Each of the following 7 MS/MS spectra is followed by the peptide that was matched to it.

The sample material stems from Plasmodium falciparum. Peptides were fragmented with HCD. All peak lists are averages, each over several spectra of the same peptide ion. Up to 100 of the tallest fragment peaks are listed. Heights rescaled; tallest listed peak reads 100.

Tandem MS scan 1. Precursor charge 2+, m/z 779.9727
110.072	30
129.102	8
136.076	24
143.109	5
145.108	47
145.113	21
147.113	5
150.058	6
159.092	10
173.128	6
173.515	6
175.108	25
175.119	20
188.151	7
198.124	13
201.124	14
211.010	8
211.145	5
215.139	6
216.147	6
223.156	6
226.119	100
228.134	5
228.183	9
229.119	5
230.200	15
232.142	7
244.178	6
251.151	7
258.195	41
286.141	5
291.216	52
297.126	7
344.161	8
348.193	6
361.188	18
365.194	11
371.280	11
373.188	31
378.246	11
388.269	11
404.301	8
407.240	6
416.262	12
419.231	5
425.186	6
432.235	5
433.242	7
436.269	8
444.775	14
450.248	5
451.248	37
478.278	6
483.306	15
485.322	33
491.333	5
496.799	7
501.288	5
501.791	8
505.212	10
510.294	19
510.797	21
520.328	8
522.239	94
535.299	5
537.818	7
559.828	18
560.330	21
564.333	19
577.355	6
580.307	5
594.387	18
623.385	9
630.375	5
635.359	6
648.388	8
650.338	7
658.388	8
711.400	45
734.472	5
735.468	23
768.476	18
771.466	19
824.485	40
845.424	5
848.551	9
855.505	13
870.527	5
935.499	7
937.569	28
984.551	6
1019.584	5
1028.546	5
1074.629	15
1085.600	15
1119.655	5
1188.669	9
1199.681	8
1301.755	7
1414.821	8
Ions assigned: 291.216 (y1); 451.248 (y2); 564.333 (y3); 711.400 (y4); 824.485 (y5); 937.569 (y6); 1074.629 (y7); 537.818 (y7++); 1188.669 (y8); 1301.755 (y9); 258.195 (b1); 371.280 (b2); 485.322 (b3); 735.468 (b5); 848.551 (b6); 433.242 (y2-H2O); 416.262 (b6-NH3++); 230.200 (a1); 771.466 (precursor-NH3++); 365.194 (internal-LNH); 478.278 (internal-LNHL); 110.072 (imm(H)); 145.108 (whole tag)
Top hit: [+144.1021]-ILNHLIFLC[+57.0215]K[+144.1021] (0.99)
Chemical formula: C68[13C]6H123N17[15N]2O15S

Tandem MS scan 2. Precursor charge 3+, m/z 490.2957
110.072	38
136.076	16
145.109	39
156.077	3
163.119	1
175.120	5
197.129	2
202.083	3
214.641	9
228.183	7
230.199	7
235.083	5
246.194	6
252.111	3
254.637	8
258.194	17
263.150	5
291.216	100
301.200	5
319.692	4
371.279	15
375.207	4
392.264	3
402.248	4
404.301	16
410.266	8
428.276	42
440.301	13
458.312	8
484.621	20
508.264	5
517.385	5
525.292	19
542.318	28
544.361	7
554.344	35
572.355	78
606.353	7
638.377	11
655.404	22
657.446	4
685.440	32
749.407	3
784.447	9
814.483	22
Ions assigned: 291.216 (y1); 428.276 (y2); 214.641 (y2++); 542.318 (y3); 655.404 (y4); 784.447 (y5); 606.353 (y9++); 258.194 (b1); 371.279 (b2); 458.312 (b3); 572.355 (b4); 685.440 (b5); 814.483 (b6); 410.266 (y2-H2O); 525.292 (y3-NH3); 263.150 (y3-NH3++); 638.377 (y4-NH3); 319.692 (y4-NH3++); 440.301 (b3-H2O); 554.344 (b4-H2O); 230.199 (a1); 544.361 (a4); 657.446 (a5); 484.621 (precursor-NH3+++); 202.083 (internal-SN); 252.111 (internal-NH); 110.072 (imm(H)); 145.109 (whole tag)
Top hit: [+144.1021]-IISNIELNHK[+144.1021] (0.99)
Chemical formula: C60[13C]6H113N17[15N]2O18

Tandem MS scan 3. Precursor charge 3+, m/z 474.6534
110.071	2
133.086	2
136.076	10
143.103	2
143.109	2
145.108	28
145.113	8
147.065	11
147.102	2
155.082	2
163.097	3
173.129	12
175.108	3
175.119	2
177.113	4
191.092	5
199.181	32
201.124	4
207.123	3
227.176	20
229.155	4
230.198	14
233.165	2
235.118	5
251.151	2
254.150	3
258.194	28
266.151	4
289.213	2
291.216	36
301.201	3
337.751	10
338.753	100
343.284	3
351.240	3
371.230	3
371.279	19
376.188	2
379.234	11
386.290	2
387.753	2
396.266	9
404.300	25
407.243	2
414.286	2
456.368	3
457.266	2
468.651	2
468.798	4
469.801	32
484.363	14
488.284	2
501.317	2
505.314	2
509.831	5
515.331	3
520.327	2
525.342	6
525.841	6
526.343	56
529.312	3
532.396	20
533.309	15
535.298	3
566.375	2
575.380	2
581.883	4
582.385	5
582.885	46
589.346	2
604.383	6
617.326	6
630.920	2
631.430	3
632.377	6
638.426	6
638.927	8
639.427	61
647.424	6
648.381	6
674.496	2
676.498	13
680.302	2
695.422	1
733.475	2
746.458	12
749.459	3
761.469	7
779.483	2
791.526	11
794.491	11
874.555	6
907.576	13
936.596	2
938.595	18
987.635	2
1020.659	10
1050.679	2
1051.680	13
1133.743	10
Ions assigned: 291.216 (y1); 404.300 (y2); 676.498 (y3); 338.753 (y3++); 791.526 (y4); 396.266 (y4++); 938.595 (y5); 469.801 (y5++); 1051.680 (y6); 526.343 (y6++); 582.885 (y7++); 258.194 (b1); 371.279 (b2); 484.363 (b3); 631.430 (b4); 746.458 (b5); 509.831 (b6++); 566.375 (b7++); 386.290 (y2-H2O); 387.753 (y4-NH3++); 501.317 (b6-NH3++); 230.198 (a1); 343.284 (a2); 456.368 (a3); 468.651 (precursor-H2O+++); 199.181 (internal-IL-CO); 227.176 (internal-IL); 376.188 (internal-LFD); 535.298 (internal-FDK[+144.1021]); 648.381 (internal-LFDK[+144.1021]); 145.108 (whole tag)
Top hit: [+144.1021]-LILFDK[+144.1021]LK[+144.1021] (0.99)
Chemical formula: C61[13C]9H120N13[15N]3O14

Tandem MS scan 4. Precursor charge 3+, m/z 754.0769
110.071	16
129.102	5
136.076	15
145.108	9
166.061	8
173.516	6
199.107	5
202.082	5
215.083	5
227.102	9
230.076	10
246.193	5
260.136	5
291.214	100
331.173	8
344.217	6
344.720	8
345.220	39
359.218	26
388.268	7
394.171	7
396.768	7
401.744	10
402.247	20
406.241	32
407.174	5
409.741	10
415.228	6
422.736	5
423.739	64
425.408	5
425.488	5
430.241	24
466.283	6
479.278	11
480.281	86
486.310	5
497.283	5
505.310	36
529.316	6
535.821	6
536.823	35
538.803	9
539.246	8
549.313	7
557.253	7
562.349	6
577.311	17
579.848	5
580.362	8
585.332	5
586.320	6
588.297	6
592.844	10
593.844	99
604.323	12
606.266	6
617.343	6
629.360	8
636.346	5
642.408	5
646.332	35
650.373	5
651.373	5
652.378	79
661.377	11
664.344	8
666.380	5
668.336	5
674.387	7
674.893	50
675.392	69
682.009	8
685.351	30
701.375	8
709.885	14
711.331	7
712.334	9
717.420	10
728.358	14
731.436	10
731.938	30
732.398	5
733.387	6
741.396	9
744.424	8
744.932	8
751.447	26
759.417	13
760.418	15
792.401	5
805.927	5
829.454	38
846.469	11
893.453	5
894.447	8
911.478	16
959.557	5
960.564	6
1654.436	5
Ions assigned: 291.214 (y1); 406.241 (y2); 505.310 (y3); 652.378 (y4); 751.447 (y5); 911.478 (y6); 359.218 (b3++); 846.469 (b4); 423.739 (b4++); 959.557 (b5); 480.281 (b5++); 536.823 (b6++); 593.844 (b7++); 894.447 (y6-NH3); 415.228 (b4-NH3++); 585.332 (b7-NH3++); 407.174 (internal-C[+57.0215]VF); 110.071 (imm(H)); 136.076 (imm(Y)); 145.108 (whole tag); 960.564 (b5 M+1)
Top hit: [+144.1021]-K[+144.1021]YHELLNYC[+57.0215]VFVDK[+144.1021] (0.99)
Chemical formula: C97[13C]9H162N23[15N]3O26S

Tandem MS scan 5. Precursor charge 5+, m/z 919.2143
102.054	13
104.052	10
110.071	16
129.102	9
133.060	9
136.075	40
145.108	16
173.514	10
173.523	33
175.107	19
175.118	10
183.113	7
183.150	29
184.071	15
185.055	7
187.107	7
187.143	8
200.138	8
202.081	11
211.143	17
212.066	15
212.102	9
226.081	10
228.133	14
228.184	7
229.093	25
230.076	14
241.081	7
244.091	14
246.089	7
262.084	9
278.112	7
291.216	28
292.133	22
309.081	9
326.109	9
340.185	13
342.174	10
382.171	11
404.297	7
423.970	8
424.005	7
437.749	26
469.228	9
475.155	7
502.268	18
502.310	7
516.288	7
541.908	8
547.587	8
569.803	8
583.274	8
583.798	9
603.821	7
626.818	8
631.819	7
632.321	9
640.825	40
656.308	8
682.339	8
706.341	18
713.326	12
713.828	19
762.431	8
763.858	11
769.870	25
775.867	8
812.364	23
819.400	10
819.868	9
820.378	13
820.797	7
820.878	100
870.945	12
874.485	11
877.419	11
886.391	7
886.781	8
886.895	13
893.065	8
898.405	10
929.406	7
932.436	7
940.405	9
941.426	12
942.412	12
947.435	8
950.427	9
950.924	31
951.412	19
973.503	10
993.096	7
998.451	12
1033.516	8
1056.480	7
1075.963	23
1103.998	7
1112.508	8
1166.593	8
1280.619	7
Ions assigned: 175.118 (y1); 1033.516 (y7); 656.308 (y9++); 713.326 (y10++); 769.870 (y11++); 819.400 (y12++); 941.426 (y14++); 998.451 (y15++); 1112.508 (y17++); 874.485 (b5); 437.749 (b5++); 502.268 (b6++); 1166.593 (b7); 583.798 (b7++); 1280.619 (b8); 640.825 (b8++); 706.341 (b9++); 820.878 (b11++); 886.391 (b12++); 950.924 (b13++); 932.436 (y14-H2O++); 1103.998 (y17-NH3++); 631.819 (b8-H2O++); 632.321 (b8-NH3++); 812.364 (b11-NH3++); 942.412 (b13-NH3++); 340.185 (internal-EPL); 469.228 (internal-EPLE); 475.155 (internal-NMND); 583.274 (internal-PLEEN); 102.054 (imm(E)); 104.052 (imm(M)); 136.075 (imm(Y)); 145.108 (whole tag); 713.828 (y10++ M+1); 886.895 (b12++ M+1); 951.412 (b13++ M+1)
Top hit: [+144.1021]-INK[+144.1021]DDEYNMNDMEPLEENNNEDVLNYDDENNK[+144.1021]NR (0.99)
Chemical formula: C180[13C]9H291N52[15N]3O74S2

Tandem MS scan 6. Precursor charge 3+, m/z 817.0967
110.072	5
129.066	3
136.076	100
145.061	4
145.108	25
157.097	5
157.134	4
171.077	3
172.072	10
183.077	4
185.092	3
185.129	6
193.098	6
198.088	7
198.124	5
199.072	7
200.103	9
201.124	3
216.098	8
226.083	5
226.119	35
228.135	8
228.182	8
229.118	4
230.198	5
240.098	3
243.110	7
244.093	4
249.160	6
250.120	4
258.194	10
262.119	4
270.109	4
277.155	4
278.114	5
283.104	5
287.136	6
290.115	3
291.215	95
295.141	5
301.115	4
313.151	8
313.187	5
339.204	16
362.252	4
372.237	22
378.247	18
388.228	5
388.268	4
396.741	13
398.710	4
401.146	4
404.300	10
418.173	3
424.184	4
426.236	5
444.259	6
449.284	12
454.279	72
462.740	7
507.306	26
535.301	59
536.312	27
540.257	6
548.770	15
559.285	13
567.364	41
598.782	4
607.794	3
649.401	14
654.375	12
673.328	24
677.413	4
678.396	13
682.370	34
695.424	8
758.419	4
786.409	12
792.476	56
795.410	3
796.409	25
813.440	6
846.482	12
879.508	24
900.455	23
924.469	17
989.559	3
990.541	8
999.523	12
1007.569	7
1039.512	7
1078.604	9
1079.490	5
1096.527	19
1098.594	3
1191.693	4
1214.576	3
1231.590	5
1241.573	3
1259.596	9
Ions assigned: 291.215 (y1); 454.279 (y2); 567.364 (y3); 695.424 (y4); 792.476 (y5); 396.741 (y5++); 879.508 (y6); 1007.569 (y7); 1078.604 (y8); 1191.693 (y9); 258.194 (b1); 372.237 (b2); 535.301 (b3); 682.370 (b4); 796.409 (b5); 924.469 (b6); 677.413 (y4-H2O); 678.396 (y4-NH3); 388.228 (y5-NH3++); 989.559 (y7-H2O); 990.541 (y7-NH3); 1241.573 (b9-NH3); 230.198 (a1); 507.306 (a3); 654.375 (a4); 157.097 (internal-SP-CO); 157.134 (internal-LA-CO); 172.072 (internal-NG); 185.092 (internal-SP); 185.129 (internal-LA); 198.088 (internal-QS-H2O); 198.124 (internal-PQ-CO); 200.103 (internal-AQ); 216.098 (internal-QS); 226.119 (internal-PQ); 243.110 (internal-NQ); 249.160 (internal-YL-CO); 250.120 (internal-NY-CO); 262.119 (internal-FN); 277.155 (internal-YL); 278.114 (internal-NY); 287.136 (internal-AQS); 295.141 (internal-QSP-H2O); 313.151 (internal-QSP); 313.187 (internal-LAQ); 339.204 (internal-PQL); 426.236 (internal-SPQL); 136.076 (imm(Y)); 145.108 (whole tag); 536.312 (b3 M+1)
Top hit: [+144.1021]-INYFNQNGYLAQSPQLYK[+144.1021] (0.99)
Chemical formula: C108[13C]6H169N27[15N]2O31

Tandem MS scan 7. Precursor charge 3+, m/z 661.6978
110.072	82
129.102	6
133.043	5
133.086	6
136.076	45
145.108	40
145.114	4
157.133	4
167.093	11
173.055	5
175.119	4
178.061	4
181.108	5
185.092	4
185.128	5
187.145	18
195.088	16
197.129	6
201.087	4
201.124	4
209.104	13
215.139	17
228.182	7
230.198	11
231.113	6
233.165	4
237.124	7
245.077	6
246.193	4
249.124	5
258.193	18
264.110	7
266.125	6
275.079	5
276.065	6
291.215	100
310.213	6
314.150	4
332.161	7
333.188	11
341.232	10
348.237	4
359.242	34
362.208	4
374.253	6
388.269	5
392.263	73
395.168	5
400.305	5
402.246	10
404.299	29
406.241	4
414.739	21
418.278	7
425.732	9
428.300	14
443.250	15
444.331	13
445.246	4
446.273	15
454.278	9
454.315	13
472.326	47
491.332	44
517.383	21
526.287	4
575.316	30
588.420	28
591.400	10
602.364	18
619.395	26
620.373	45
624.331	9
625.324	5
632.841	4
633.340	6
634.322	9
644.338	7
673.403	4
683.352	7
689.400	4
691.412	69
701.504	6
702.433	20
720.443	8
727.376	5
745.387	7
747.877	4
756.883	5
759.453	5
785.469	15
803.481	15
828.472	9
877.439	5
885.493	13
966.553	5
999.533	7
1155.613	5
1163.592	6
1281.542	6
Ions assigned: 291.215 (y1); 392.263 (y2); 491.332 (y3); 620.373 (y4); 691.412 (y5); 828.472 (y6); 414.739 (y6++); 885.493 (y7); 443.250 (y7++); 999.533 (y8); 258.193 (b1); 359.242 (b2); 472.326 (b3); 619.395 (b4); 720.443 (b5); 1155.613 (b9); 374.253 (y2-H2O); 602.364 (y4-H2O); 673.403 (y5-H2O); 747.877 (y12-NH3++); 341.232 (b2-H2O); 454.315 (b3-H2O); 702.433 (b5-H2O); 803.481 (b6-H2O); 966.553 (b7-H2O); 230.198 (a1); 444.331 (a3); 591.400 (a4); 167.093 (internal-GH-CO); 181.108 (internal-HA-CO); 187.145 (internal-TI-CO); 195.088 (internal-GH); 197.129 (internal-TI-H2O); 201.087 (internal-AE); 201.124 (internal-VT); 209.104 (internal-HA); 215.139 (internal-TI); 231.113 (internal-FT-H2O); 249.124 (internal-FT); 266.125 (internal-GHA); 362.208 (internal-TIF); 395.168 (internal-GHAE); 110.072 (imm(H)); 136.076 (imm(Y)); 145.108 (whole tag)
Top hit: [+144.1021]-LTIFTTYNGHAEVTK[+144.1021] (0.99)
Chemical formula: C85[13C]6H143N21[15N]2O26